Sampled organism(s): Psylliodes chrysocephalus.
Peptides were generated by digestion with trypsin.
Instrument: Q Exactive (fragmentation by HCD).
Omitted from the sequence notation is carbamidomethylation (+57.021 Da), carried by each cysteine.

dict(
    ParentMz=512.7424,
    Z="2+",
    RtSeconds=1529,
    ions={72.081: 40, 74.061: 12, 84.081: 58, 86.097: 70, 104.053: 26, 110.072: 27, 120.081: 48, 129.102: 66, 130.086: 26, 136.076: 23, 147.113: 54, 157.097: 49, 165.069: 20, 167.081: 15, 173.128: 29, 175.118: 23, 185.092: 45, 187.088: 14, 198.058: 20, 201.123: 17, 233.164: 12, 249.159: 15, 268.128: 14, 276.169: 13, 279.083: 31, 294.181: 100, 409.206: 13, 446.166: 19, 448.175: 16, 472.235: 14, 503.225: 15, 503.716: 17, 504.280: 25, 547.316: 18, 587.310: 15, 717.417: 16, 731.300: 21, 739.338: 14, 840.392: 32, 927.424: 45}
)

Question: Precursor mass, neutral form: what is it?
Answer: 1023.470 Da, i.e. (m/z − 1.00728) × 2.

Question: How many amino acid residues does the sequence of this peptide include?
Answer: Length: 9 residues.

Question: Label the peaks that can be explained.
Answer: y1 (147.113), y2 (294.181), y3 (409.206), y6 (739.338), y7 (840.392), y8 (927.424), b2 (185.092), b4 (446.166), b7 (731.300), y1-18 (129.102), y1-17 (130.086), y2-18 (276.169), y4-18 (504.280), b2-18 (167.081), b3-18 (268.128), a2 (157.097), Imm-T (74.061), Imm-K-17 (84.081), Imm-L/I (86.097), Imm-F (120.081)

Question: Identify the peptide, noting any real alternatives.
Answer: PSTCGLDFK 99%